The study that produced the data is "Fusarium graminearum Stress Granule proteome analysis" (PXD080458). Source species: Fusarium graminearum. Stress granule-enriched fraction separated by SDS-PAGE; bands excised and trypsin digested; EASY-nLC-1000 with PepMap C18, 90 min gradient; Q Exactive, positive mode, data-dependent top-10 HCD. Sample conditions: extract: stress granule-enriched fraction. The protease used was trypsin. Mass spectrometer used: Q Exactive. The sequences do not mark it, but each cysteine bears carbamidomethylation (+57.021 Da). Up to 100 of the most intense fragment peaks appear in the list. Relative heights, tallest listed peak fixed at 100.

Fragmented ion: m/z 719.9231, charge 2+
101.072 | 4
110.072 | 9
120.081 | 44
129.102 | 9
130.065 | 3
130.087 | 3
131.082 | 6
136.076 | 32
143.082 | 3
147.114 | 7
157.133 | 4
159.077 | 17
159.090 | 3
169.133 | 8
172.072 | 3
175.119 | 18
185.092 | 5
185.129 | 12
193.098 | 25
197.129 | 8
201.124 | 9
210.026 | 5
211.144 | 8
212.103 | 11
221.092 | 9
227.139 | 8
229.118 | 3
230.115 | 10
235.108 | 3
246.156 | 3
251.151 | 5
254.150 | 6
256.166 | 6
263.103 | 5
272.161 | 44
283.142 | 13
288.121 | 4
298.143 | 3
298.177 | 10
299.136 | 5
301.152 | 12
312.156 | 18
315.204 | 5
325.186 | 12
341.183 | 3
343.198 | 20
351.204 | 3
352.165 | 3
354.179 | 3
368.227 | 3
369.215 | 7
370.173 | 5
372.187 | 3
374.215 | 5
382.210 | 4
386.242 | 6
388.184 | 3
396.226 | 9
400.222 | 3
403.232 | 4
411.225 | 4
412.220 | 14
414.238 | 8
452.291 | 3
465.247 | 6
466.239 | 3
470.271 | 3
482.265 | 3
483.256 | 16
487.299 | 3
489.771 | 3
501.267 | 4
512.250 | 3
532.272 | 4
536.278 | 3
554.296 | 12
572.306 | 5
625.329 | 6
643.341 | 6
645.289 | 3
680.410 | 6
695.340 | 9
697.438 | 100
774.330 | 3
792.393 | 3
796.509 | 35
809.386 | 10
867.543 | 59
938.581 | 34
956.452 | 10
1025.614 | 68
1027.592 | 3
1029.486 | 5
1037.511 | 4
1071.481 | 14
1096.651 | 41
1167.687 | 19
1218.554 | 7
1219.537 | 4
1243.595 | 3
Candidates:
1) SALAASAAVPLLQAR 99%
Mods: none | Monoisotopic mass: 1437.8304 Da | Precursor error: +0.9 ppm | Share of listed intensity explained: 62% | Precursor neutral mass: 1437.832 Da | Termini: one end was not made by the enzyme
Assigned peaks: 101.072 immonium Q, 131.082 a_2, 143.082 int(AA), 157.133 int(AL-28), 159.077 b_2, 169.133 int(VP-28), 175.119 y_1, 185.129 int(AL), 197.129 int(VP), 211.144 int(PL), 212.103 int(AAS-18), 230.115 int(AAS), 246.156 y_2, 254.150 b_3-18, 256.166 int(ALA), 272.161 b_3, 301.152 int(AASA), 315.204 a_4, 325.186 b_4-18, 343.198 b_4, 374.215 y_3, 386.242 a_5, 396.226 b_5-18, 414.238 b_5, 452.291 int(PLLQ), 470.271 y_4-17, 483.256 b_6-18, 487.299 y_4, 501.267 b_6, 554.296 b_7-18, 572.306 b_7, 625.329 b_8-18, 643.341 b_8, 680.410 y_6-17, 697.438 y_6, 796.509 y_7, 867.543 y_8, 938.581 y_9, 1025.614 y_10, 1096.651 y_11, 1167.687 y_12